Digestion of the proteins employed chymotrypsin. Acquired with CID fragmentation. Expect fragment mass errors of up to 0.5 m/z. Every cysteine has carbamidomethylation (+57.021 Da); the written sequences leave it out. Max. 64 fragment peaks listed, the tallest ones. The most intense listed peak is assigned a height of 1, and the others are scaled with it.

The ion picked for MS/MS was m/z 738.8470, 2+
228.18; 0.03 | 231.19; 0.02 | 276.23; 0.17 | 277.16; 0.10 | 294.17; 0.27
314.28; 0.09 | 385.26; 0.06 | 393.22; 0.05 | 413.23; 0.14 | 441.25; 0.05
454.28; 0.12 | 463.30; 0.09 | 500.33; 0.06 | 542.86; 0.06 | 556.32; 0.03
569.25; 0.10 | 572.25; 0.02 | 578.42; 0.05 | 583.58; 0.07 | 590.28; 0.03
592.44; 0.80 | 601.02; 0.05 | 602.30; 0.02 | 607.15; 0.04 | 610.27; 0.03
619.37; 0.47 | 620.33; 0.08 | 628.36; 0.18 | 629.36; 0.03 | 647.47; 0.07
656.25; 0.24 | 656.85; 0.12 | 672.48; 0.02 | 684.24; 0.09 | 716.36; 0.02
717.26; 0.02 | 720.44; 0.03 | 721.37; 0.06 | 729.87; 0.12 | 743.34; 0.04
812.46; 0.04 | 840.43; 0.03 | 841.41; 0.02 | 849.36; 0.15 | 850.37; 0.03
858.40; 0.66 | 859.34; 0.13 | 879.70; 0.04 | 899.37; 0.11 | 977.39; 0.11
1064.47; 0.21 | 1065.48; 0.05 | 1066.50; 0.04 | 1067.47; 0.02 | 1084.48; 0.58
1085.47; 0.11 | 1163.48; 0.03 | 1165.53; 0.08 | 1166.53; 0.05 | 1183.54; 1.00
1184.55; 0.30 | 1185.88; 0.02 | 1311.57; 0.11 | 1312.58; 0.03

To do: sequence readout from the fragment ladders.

Neutral mass 1475.679 Da (precursor m/z 738.8470, 2+).

y ladder (C-terminus first), start = water + proton (19.018):
y2 294.17: +275.15 = tentatively C(+57.02) + D, or F + K/Q, or K/Q + M(+15.99), order unknown
y3 393.22: +99.05 = V
y5 619.37: +226.15 = tentatively E + P, or L/I + L/I, order unknown
y7 849.36: +229.99 = tentatively D + D, or E + T, or M + V, order unknown
y8 977.39: +128.03 = K/Q
y9 1064.47: +87.08 = S
y10 1163.48: +99.01 = V
Step from the final y ion to the whole peptide (MH+): 313.21 = an unresolved gap

b ions: N-terminus first, starting mass one proton (1.007):
b? 314.28: +313.27 = an unresolved gap
b? 413.23: +98.95 = V
b? 500.33: +87.10 = S
b? 628.36: +128.03 = K/Q
b? 743.34: +114.98 = D
b? 858.40: +115.06 = D
b? 1084.48: +226.08 = tentatively E + P, or L/I + L/I, order unknown
b? 1183.54: +99.06 = V
b? 1311.57: +128.03 = K/Q
From the last b ion up to MH+ less water: 147.11 = F

Putting the steps together: <gap 313.27>VS(K/Q)DD<gap 226.08>V(K/Q)F. This is not a full sequence.

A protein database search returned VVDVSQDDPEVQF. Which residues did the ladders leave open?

VVD weighs 313.164, for the gap of 313.27.
PE weighs 226.095, for the gap of 226.08.
The whole peptide comes to 1475.678 Da, against 1475.679 measured.

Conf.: near certain, 99%
What each peak is: {"y2-H2O": 276.23, "y2": 294.17, "b3": 314.28, "a4": 385.26, "y3": 393.22, "b4": 413.23, "b5": 500.33, "y5-NH3": 602.30, "b6-H2O": 610.27, "y5": 619.37, "y5 13C": 620.33, "b6": 628.36, "b6 13C": 629.36, "y6-H2O": 716.36, "precursor-H2O++": 729.87, "b7": 743.34, "b8-H2O": 840.43, "y7": 849.36, "y7 13C": 850.37, "b8": 858.40, "b8 13C": 859.34, "y8": 977.39, "y9": 1064.47, "y9 13C": 1065.48, "b10": 1084.48, "b10 13C": 1085.47, "y10": 1163.48, "b11-H2O": 1165.53, "b11": 1183.54, "b11 13C": 1184.55, "b12": 1311.57, "b12 13C": 1312.58}